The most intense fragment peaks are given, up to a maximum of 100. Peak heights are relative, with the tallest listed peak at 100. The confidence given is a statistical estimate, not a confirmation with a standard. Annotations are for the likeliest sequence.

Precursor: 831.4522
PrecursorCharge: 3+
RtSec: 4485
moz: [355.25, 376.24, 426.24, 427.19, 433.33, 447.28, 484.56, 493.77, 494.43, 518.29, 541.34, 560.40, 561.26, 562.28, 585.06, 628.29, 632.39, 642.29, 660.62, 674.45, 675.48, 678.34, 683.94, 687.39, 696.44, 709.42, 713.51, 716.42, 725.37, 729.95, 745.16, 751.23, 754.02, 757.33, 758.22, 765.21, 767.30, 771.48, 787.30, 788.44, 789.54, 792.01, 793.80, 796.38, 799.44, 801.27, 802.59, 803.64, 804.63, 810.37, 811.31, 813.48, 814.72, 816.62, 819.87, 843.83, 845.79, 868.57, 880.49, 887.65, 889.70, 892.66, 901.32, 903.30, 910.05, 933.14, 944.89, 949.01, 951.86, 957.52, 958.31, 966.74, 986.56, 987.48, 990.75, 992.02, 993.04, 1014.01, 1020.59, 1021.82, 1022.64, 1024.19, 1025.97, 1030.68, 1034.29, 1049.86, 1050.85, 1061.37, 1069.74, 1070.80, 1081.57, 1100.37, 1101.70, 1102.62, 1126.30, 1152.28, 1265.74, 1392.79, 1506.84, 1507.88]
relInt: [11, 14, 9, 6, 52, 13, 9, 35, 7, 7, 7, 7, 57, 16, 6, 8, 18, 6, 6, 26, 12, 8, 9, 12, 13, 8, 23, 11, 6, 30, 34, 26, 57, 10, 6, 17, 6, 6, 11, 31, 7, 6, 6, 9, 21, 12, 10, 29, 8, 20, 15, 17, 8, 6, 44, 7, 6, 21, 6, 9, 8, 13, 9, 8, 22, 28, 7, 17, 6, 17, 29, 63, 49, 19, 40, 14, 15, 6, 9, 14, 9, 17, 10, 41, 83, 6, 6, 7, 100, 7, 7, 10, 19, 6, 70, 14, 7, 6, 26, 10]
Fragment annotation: {"376.24": "y1", "433.33": "y2", "561.26": "y3", "674.45": "y4", "788.44": "y5", "986.56": "y7", "493.77": "y7++", "1101.70": "y8", "729.95": "y9++", "868.57": "y11++", "933.14": "y12++", "990.75": "y13++", "1034.29": "y14++", "1069.74": "y15++", "713.51": "y15+++", "1126.30": "y16++", "751.23": "y16+++", "355.25": "b3", "426.24": "b4", "628.29": "b6", "757.33": "b7", "696.44": "b10++", "1506.84": "b11", "754.02": "b11++", "910.05": "b14++", "966.74": "b15++", "1030.68": "b16++", "771.48": "y5-NH3", "687.39": "b10-H2O++", "957.52": "b15-H2O++", "802.59": "b12++ or y10-H2O++", "562.28": "y3 13C", "675.48": "y4 13C", "758.22": "b7 13C", "789.54": "y5 13C", "987.48": "y7 13C", "1102.62": "y8 13C", "1507.88": "b11 13C"}
Proposed peptides:
1) LQIASDENYK(tmt)DPTNLQGK(tmt): 99%
PTMs: a TMT 6/10/11-plex tag on K10 and a TMT 6/10/11-plex tag on K18
Intensity explained: 61%
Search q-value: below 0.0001
Source protein: Spectrin alpha chain, non-erythrocytic 1 (SPTAN1, Q13813)
Position in protein: 64-81
Protein's organism: Homo sapiens
Measured neutral mass: 2491.335 Da
Order not shown by the fragments: L1-Q2, N8-Y9, P12-T13

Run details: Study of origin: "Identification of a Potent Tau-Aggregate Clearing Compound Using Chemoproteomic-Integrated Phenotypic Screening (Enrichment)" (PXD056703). Organism(s): Homo sapiens. Chemoproteomic target identification for a tau-aggregate clearing compound: SH-SY5Y cells were treated with photoaffinity/alkyne probe compounds with or without excess competitor compound, and probe-labelled proteins were enriched and quantified by TMT multiplexing. The study aims to find the protein targets (e.g. ER thioredoxin-domain proteins) that mediate tau aggregate clearance. The sample: strain: SH-SY5Y; material: cell lysate; extract: streptavidin enrichment of probe-labelled proteins. The proteins were cleaved with trypsin. Spectra from Orbitrap Fusion Lumos, fragmentation method CID. Fragment tolerance: 0.5 m/z.